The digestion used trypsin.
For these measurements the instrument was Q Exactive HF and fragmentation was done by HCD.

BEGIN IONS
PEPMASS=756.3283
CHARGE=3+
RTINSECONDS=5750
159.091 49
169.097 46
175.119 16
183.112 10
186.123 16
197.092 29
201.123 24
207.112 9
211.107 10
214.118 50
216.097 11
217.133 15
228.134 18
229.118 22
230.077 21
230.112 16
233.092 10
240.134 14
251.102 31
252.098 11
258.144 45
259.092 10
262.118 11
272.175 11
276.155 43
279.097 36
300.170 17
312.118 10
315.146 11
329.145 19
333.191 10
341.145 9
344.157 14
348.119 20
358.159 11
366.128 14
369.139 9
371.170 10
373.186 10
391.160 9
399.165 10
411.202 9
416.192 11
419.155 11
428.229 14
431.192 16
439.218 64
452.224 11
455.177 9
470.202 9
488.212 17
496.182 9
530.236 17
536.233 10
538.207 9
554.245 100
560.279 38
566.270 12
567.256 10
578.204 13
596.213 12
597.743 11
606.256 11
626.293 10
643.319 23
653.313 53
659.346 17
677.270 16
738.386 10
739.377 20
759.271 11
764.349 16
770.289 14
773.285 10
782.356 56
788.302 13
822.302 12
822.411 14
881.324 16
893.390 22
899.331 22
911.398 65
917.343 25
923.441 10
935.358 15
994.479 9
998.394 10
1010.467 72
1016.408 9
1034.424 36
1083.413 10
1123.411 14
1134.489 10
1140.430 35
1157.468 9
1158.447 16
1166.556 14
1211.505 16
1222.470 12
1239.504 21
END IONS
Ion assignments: 186.123 a2, 197.092 b2-NH3, 211.107 y3-H2O²⁺, 214.118 b2, 258.144 y2-H2O, 276.155 y2, 312.118 b3-NH3, 329.145 b3, 369.139 b4-NH3, 373.186 internal GPFA, 431.192 internal PFAD, 439.218 y3, 536.233 y4-H2O, 554.245 y4, 653.313 y5, 764.349 y6-H2O, 782.356 y6, 917.343 y7-H2O, 935.358 y7, 1016.408 y8-H2O, 1034.424 y8, 1134.489 b11
First choice: VNDGPFADFNGVVEEVDYEK + an aluminium ion in place of three protons (+23.958 Da) (site open) - high
Measured neutral mass: 2265.963 Da